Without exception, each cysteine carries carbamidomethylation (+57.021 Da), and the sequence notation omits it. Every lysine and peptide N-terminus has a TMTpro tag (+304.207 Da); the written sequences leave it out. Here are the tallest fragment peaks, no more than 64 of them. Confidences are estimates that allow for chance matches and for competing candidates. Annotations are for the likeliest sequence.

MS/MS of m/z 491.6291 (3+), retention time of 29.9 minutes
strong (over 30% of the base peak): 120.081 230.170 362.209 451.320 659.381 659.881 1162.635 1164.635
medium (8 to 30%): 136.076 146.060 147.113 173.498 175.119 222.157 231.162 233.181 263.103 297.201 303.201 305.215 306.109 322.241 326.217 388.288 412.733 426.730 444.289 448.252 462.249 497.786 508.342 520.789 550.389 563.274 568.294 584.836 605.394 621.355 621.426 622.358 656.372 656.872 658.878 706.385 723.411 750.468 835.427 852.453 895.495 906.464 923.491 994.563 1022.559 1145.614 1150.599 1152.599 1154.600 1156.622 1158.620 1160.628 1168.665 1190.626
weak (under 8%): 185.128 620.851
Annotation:
* 451.320 = y1
* 550.389 = y2
* 621.426 = y3
* 750.468 = y4
* 231.162 = b1++
* 723.411 = b3
* 362.209 = b3++
* 852.453 = b4
* 426.730 = b4++
* 923.491 = b5
* 462.249 = b5++
* 1022.559 = b6
* 706.385 = b3-NH3
* 835.427 = b4-NH3
* 906.464 = b5-NH3
* 895.495 = a5
* 994.563 = a6
* 120.081 = F immonium
* 305.215 = whole tag
Interpretation: RFDEAVK
Confidence in the match: 98%
Other contenders: none found
Mods: only the fixed ones | Theoretical neutral mass: 1471.8644 Da | Intensity explained: 40% | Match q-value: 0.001 | From protein: ATP-dependent 6-phosphofructokinase, platelet type (Pfkp, P47860) | Position in protein: 375-381 | Residues the ladder does not order: F2-D3

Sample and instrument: organism=Rattus norvegicus. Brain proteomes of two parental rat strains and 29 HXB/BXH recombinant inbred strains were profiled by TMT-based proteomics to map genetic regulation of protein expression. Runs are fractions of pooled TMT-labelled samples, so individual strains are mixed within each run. Recorded for this sample: material: whole brain. Protease: trypsin. Mass spectrometer: Orbitrap Fusion. Fragmentation method: HCD.